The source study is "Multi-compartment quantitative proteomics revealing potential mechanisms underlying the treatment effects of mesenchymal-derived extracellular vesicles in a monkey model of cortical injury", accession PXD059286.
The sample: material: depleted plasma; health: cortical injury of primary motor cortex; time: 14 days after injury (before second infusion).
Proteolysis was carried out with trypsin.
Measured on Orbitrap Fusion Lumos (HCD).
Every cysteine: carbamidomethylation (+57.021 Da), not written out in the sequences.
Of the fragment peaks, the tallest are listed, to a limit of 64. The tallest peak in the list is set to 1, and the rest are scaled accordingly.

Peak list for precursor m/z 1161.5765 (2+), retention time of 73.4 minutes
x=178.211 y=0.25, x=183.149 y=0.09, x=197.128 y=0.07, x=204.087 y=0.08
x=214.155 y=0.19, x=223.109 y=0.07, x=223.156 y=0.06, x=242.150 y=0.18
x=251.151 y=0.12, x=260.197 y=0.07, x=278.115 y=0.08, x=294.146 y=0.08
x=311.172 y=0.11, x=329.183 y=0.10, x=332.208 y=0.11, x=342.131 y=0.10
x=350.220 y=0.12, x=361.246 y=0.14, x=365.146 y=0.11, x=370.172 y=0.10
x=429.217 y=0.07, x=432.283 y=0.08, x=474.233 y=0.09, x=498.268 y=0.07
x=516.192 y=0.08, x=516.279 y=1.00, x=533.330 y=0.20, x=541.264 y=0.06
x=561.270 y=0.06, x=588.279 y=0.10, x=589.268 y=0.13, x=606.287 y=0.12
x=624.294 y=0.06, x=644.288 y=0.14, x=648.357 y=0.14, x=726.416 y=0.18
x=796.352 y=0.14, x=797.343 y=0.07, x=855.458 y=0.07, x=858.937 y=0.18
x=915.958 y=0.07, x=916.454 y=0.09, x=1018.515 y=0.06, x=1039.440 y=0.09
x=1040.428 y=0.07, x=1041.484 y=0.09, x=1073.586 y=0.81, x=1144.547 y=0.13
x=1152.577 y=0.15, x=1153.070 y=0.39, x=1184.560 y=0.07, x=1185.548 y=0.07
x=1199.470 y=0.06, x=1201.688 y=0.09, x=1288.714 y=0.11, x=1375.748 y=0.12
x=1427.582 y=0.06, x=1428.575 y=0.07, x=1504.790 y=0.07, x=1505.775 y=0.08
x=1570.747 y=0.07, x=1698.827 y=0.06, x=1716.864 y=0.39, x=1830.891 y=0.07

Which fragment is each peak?
y2 +LK (260.197); y3 +T (361.246); y4 +A (432.283); y5 +T (533.330); y6 +D (648.357); y10 (1073.586); y11 +K (1201.688); y12 +S (1288.714); y13 +S (1375.748); y14 +E (1504.790); y16 +PD (1716.864); y16++ (858.937); y17++ +N (915.958); b2 +QL (242.150); b3 +S (329.183); b5 +YN (606.287); b3-H2O (311.172); b4-H2O (474.233); b5-H2O (588.279); b5-NH3 (589.268); a2 (214.155); parent-H2O++ (1152.577); parent-NH3++ (1153.070); internal-YN (278.115); internal-PDE (342.131); internal-SYN (365.146); internal-PDESS (516.192); internal-PNTID (541.264); internal-PDESSK (644.288); y17++ 13C (916.454)

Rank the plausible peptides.
QLSYNPDESSKPNTIDTATLK [confident, 99%]

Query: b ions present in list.
b2, b3 and b5.

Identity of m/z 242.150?
m/z 242.150 is identified as b2, representing the first 2 residues (QL), charge 1+.

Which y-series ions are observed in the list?
y2, y3, y4, y5, y6, y10, y11, y12, y13, y14, y16 and y17.